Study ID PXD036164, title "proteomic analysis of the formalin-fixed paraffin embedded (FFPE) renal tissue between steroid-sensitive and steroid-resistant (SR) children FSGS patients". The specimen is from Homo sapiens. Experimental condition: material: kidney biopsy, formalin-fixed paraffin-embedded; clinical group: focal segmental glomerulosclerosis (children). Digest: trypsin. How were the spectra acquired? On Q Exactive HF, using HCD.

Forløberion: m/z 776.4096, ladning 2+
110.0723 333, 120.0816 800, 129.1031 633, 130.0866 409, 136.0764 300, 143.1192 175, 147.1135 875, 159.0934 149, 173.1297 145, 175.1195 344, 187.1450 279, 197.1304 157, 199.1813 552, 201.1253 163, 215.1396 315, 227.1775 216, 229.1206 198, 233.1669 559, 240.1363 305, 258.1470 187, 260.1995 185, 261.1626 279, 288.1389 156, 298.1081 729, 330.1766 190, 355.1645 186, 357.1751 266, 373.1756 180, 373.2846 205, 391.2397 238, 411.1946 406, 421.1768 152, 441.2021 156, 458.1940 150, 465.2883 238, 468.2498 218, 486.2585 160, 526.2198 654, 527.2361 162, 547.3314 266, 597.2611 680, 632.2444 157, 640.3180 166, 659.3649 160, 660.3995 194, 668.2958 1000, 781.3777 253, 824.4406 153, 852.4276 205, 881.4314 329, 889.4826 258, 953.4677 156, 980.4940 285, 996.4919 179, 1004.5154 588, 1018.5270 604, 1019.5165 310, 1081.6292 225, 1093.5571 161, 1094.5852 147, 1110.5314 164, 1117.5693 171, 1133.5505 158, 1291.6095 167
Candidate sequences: {"EKDILTAIAADLC[+47.9847]K": "90%"}
Formula: C65H114N16O25S
Monoisotopic mass: 1550.7862 Da
Precursor error: +11.9 ppm
Intensity explained: 38%
Cleavages seen: 12 of 13
Source protein: Aldehyde dehydrogenase family 3 member A2 (ALDH3A2, P51648)
Residues: 38-51
Annotation:
mz,ion
129.1031,y1-H2O
130.0866,y1-NH3
147.1135,y1
240.1363,b2-H2O
258.1470,b2
298.1081,y2
355.1645,b3-H2O
373.1756,b3
411.1946,y3
468.2498,b4-H2O
486.2585,b4
526.2198,y4
597.2611,y5
668.2958,y6
781.3777,y7
852.4276,y8
953.4677,y9